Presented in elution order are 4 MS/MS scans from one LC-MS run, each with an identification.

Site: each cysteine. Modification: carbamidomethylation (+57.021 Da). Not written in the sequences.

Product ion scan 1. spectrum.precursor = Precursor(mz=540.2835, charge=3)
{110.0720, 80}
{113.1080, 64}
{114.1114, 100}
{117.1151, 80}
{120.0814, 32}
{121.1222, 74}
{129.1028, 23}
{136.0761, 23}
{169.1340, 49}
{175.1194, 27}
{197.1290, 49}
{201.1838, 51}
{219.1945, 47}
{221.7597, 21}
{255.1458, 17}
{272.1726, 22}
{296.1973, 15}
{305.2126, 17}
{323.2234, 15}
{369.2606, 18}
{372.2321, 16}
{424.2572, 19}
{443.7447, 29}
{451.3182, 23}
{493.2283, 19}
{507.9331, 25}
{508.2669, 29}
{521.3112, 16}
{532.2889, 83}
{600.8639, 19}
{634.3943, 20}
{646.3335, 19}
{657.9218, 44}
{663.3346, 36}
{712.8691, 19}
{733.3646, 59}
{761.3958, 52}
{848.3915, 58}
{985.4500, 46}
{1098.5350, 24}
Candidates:
- PPVVQLHDSNPYPR	firm
Fragment ions:
110.0720 imm. H
136.0761 imm. Y
169.1340 int(PV-CO)
175.1194 y1
197.1290 int(PV)
255.1458 y2-NH3
272.1726 y2
296.1973 int(PVV)
424.2572 int(PVVQ)
443.7447 b8++
493.2283 y8++
507.9331 y13+++
508.2669 y13+++ 13C
521.3112 b5
532.2889 y4
634.3943 b6
646.3335 y5
663.3346 y11++
712.8691 y12++
733.3646 y6
761.3958 y13++
848.3915 y7
985.4500 y8
1098.5350 y9

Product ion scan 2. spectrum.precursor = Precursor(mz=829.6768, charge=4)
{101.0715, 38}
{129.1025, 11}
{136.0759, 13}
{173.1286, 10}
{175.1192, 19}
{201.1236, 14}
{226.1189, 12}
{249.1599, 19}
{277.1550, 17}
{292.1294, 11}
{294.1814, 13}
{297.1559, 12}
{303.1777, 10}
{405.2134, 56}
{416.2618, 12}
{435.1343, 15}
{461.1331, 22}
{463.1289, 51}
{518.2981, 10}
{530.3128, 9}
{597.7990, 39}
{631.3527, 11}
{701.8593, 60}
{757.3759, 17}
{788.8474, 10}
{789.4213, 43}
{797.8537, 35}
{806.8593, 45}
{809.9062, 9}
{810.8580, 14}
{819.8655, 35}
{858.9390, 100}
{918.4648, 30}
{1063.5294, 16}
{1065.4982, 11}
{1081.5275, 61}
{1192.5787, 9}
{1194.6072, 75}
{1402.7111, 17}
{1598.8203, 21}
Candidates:
- (+42.01)-NTEYPVEKLMRDAKIYQIYEGTSQIQR	good
Fragment ions:
101.0715 imm. Q
136.0759 imm. Y
175.1192 y1
303.1777 y2
405.2134 int(IYQ)
416.2618 y3
518.2981 int(IYQI)
631.3527 y5
789.4213 y7
918.4648 y8
1081.5275 y9
1194.6072 y10
1598.8203 y13

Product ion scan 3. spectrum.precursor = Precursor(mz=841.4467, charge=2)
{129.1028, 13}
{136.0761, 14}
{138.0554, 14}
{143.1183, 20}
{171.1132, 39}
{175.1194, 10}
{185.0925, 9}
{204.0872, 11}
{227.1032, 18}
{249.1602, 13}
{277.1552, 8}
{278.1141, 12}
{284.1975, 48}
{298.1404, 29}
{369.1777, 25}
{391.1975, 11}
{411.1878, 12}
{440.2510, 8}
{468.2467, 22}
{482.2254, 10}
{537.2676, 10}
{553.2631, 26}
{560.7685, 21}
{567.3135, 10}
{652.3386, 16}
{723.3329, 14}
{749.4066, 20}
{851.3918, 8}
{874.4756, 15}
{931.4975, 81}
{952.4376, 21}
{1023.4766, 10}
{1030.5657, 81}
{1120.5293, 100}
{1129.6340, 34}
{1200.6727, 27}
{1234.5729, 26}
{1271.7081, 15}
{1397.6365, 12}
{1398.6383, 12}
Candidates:
- PSPEAAVVGGNVLTSQR	firm
Fragment ions:
175.1194 y1
185.0925 b2
298.1404 int(PEA)
369.1777 int(PEAA)
411.1878 b4
468.2467 int(PEAAV)
482.2254 b5
553.2631 b6
567.3135 int(PEAAVV)
749.4066 y15++
874.4756 y8
931.4975 y9
1030.5657 y10
1129.6340 y11
1200.6727 y12
1271.7081 y13

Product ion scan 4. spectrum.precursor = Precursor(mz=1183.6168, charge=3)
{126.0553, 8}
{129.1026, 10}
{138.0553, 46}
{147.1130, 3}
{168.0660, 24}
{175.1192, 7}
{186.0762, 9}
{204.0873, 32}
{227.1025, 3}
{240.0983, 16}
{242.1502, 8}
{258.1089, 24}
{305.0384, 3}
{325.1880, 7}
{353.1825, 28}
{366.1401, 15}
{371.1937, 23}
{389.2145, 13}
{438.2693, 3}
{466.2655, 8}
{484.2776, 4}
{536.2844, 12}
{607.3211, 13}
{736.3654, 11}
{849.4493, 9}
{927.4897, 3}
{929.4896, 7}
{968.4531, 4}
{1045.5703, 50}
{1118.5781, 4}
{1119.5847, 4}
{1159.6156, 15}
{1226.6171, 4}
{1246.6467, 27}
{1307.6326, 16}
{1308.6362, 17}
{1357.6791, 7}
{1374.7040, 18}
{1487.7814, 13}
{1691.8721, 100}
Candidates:
- YVAAVCGKGEQVNSVKEQLLQSNPVLEAFGNAK picked at isotope +1	good
Fragment ions:
129.1026 y1-H2O
147.1130 y1
242.1502 int(VAA)
353.1825 int(EQL-H2O)
371.1937 int(EQL)
389.2145 y4
484.2776 int(EQLL)
536.2844 y5
607.3211 y6
736.3654 y7
849.4493 y8
929.4896 y17++
1045.5703 y10
1159.6156 y11
1246.6467 y12
1357.6791 y13-NH3
1374.7040 y13
1487.7814 y14

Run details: The sample was taken from Homo sapiens. Fragmentation mode: HCD.